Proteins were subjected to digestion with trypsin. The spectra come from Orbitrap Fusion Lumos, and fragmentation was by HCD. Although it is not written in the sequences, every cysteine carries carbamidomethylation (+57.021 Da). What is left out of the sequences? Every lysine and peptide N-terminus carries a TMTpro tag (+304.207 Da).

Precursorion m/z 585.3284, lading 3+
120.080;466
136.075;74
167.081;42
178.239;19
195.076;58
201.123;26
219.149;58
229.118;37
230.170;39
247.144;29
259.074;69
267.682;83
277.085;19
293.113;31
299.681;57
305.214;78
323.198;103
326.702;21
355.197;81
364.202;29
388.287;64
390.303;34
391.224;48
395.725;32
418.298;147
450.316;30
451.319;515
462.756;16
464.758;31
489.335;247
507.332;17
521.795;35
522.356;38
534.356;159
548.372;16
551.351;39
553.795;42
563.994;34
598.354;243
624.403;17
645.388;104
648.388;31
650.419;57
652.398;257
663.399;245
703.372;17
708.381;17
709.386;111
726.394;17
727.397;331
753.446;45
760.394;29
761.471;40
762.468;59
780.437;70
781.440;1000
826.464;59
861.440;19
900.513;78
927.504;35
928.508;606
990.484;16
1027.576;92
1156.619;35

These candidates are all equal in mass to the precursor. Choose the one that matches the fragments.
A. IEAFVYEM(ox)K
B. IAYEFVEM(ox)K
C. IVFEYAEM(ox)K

The answer is IAYEFVEM(ox)K, option B. For the b and y ions, the match counts are 8 for A, 13 for B and 8 for C.

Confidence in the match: 99%
Labelled peaks:
451.319: y1 +K
598.354: y2 +M(ox)
299.681: y2 2+
727.397: y3 +E
364.202: y3 2+
826.464: y4 +V
418.298: b1 +I
489.335: b2 +A
652.398: b3 +Y
781.440: b4 +E
928.508: b5 +F
1027.576: b6 +V
1156.619: b7 +E
534.356: y2-CH4SO
267.682: y2-CH4SO 2+
663.399: y3-CH4SO
709.386: y3-H2O
355.197: y3-H2O 2+
762.468: y4-CH4SO
390.303: a1
624.403: a3
753.446: a4
900.513: a5
563.994: parent-CH4SO 3+
201.123: int(VE-CO)
219.149: int(FV-CO)
229.118: int(VE)
247.144: int(FV)
259.074: int(EM(ox)-H2O)
277.085: int(EM(ox))
293.113: int(YE)
120.080: imm(F)
136.075: imm(Y)
305.214: cleaved tag